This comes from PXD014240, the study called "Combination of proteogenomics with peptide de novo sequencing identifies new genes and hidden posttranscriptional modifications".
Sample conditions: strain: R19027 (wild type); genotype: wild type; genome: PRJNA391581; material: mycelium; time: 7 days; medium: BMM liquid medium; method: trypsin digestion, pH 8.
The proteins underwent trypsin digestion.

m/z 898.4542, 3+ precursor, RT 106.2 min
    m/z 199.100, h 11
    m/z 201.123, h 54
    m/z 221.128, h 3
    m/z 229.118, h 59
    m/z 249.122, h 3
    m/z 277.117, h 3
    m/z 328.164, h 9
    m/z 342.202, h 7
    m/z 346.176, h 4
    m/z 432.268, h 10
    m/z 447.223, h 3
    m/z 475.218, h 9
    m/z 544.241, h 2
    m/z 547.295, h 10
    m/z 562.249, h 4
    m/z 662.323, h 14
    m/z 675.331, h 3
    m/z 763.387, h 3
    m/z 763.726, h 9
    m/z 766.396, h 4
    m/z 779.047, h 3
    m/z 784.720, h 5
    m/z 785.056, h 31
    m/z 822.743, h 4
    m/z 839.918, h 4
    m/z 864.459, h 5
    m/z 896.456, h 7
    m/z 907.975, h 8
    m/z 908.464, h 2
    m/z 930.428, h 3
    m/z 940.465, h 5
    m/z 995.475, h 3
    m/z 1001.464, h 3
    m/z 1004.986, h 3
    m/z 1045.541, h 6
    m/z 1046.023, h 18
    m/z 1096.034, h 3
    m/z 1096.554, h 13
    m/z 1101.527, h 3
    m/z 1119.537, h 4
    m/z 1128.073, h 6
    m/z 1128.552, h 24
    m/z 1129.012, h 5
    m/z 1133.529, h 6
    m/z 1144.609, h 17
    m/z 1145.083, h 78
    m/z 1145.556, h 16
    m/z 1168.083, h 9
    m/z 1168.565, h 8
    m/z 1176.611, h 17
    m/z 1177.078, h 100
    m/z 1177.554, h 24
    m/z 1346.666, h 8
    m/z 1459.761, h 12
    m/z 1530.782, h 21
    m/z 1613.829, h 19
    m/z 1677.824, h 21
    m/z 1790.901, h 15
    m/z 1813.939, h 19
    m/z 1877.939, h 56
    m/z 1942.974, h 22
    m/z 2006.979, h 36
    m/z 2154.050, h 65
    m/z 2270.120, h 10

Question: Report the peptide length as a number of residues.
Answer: Peptide length = 24 residues.

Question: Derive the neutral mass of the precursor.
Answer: It comes to 2692.341 Da, via (m/z − 1.00728) × 3.

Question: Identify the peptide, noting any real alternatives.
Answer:
1. DLLPTFESLM[Oxidation]ALTNLAAVDDDTRR	firm

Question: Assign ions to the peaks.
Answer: {"y3": 432.268, "y4": 547.295, "y5": 662.323, "y12": 1346.666, "y13": 1459.761, "y14": 1530.782, "y15": 1677.824, "y16": 1790.901, "y17": 1877.939, "y18": 2006.979, "y19": 2154.050, "y21^3+": 784.720, "b2": 229.118, "b3": 342.202, "y8-NH3": 930.428, "y9-NH3": 1001.464, "y15-CH4SO": 1613.829, "y17-CH4SO": 1813.939, "y18-CH4SO": 1942.974, "y18-NH3^2+": 995.475, "y20-NH3^2+": 1119.537, "b10-H2O": 1145.556, "a2": 201.123, "int. TF-CO": 221.128, "int. TF": 249.122, "int. FE": 277.117, "int. PTF-H2O": 328.164, "int. PTF": 346.176, "int. PTFE": 475.218, "int. PTFES": 562.249, "int. PTFESL": 675.331}